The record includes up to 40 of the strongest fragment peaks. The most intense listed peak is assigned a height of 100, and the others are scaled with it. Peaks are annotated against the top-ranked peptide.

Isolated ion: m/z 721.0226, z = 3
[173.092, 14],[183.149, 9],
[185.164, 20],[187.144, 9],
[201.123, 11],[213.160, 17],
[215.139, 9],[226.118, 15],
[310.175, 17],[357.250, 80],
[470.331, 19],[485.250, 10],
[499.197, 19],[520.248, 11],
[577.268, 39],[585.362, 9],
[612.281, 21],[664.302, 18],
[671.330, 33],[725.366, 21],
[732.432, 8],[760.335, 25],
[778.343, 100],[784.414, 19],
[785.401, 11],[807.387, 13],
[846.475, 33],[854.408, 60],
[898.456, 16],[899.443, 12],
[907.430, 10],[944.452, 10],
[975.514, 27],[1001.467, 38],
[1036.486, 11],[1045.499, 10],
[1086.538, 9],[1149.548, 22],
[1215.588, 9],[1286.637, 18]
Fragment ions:
* 357.250 = y3
* 470.331 = y4
* 585.362 = y5
* 732.432 = y6
* 846.475 = y7
* 975.514 = y8
* 907.430 = y14++
* 485.250 = b4
* 671.330 = b5
* 784.414 = b6
* 898.456 = b7
* 1086.538 = y9-NH3
Top candidate: LAYHWINC(cam)QENFDLPLK
Conf.: secure
Modified residues: carbamidomethylation on C8 | Chemical formula: C100H145N25O27S | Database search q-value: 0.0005 | From protein: Peptidase family M1 (SAMN05444388_110118, A0A1M5SSI0)

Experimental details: The material is from Flavobacterium johnsoniae. Sample details: strain: CJ1827 (streptomycin-resistant derivative of ATCC 17061); material: cell lysate; medium: Casitone Yeast Extract (CYE); extract: anti-GFP co-immunoprecipitation after DSSO cross-linking. The digest was prepared with trypsin. MS/MS acquired on Q Exactive Plus. Multiply charged fragments may be listed at their singly charged m/z, since the data were charge-deconvoluted.